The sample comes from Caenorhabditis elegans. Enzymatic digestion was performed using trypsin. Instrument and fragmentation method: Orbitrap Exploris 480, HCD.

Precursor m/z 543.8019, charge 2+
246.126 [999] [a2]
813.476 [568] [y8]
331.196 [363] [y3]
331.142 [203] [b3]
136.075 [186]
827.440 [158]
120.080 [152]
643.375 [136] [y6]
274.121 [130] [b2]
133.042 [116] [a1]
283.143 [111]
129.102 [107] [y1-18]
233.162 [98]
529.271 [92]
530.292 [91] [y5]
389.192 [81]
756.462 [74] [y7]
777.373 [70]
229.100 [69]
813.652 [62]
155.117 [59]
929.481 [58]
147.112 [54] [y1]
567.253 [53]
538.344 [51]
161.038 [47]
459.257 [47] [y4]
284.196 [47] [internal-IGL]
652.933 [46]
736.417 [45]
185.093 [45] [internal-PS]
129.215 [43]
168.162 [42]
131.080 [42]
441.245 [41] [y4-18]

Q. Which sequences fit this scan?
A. C(+57.02)IGLLAQPSK
Certainty: 99%
Not ruled out: none close

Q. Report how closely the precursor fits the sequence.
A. Compared with the calculated m/z (543.8024), the error amounts to -1.0 ppm.

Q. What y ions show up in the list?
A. y1, y3, y4, y5, y6, y7 and y8.

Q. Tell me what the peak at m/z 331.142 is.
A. The ion b3 gives the peak at m/z 331.142; it corresponds to the first 3 residues (CIG), charge 1+.